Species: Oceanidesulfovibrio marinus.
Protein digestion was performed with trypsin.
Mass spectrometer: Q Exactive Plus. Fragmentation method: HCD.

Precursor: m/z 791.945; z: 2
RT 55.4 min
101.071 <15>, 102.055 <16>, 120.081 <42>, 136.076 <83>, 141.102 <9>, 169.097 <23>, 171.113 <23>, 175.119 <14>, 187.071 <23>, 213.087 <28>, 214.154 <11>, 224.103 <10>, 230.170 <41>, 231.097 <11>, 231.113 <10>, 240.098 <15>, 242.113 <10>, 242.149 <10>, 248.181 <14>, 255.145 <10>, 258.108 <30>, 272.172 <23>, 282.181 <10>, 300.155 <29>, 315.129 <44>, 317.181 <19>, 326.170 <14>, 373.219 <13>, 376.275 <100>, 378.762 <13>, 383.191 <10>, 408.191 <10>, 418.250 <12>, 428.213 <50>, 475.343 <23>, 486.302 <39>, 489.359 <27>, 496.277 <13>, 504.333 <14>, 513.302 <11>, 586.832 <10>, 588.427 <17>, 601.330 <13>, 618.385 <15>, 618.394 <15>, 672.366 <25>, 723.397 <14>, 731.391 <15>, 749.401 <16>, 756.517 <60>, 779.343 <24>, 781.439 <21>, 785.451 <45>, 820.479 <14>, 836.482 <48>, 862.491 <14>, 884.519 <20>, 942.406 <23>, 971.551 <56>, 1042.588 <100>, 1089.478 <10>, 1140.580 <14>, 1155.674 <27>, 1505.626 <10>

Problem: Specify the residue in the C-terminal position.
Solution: Arginine, written R.

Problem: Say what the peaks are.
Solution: immonium Q (101.071), immonium E (102.055), b2+ (171.113), y1+ (175.119), y2-NH3+ (255.145), y2+ (272.172), b3+ (300.155), internal GEQ (315.129), y3+ (373.219), b4+ (428.213), y4+ (486.302), y5+ (601.330), y6+ (672.366), y7+ (785.451), y8+ (884.519), y9+ (971.551), y10+ (1042.588), y11+ (1155.674)

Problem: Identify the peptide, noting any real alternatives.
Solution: LGEQIASVLADLTPR 99%

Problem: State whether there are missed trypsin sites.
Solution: No site was missed.

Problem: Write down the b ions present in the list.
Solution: b2, b3 and b4.

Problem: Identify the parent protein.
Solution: RNA polymerase sigma factor SigA (sigA, A0A6P1ZME2), residues 516 to 530.

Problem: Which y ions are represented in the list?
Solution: y1, y2, y3, y4, y5, y6, y7, y8, y9, y10 and y11.